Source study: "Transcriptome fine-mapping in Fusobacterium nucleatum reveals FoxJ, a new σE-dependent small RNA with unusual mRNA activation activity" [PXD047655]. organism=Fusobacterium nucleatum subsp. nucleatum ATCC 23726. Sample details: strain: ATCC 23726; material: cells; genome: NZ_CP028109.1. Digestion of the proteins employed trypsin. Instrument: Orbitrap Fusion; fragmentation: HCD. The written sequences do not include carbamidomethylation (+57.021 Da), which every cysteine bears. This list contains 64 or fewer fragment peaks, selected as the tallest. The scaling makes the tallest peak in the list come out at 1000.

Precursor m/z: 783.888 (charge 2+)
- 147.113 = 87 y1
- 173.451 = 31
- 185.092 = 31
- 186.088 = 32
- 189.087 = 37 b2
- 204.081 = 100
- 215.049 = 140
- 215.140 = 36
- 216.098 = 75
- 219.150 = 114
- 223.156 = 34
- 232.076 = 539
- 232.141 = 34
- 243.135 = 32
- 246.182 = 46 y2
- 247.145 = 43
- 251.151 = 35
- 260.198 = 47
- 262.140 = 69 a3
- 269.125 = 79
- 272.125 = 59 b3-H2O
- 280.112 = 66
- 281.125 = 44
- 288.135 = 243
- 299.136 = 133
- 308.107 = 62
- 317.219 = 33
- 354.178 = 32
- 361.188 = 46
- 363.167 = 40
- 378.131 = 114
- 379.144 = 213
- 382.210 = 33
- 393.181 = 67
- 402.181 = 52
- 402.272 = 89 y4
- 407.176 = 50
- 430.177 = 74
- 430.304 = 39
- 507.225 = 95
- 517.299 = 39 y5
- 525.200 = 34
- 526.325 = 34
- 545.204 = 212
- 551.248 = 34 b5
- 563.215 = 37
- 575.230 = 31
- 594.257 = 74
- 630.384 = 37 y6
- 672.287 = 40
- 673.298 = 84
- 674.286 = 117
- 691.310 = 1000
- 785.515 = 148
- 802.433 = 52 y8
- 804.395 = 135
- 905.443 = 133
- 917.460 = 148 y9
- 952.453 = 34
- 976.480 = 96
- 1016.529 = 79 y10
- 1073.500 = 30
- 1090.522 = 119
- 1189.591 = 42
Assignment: STTNFVN[+0.9840]GDIDGVVK
Certainty: 90%
Modified residues: deamidation on N7 | Formula: C67H107N17O26 | Calculated mass: 1565.7573 Da | Bond coverage: 9 of 14 | From protein: MORN repeat protein (HMPREF0397_2086, D5RFV1) | Observed mass: 1565.761 Da | Residues whose order the peaks leave open: S1-T2, T3-F5, G8-D9, G12-V13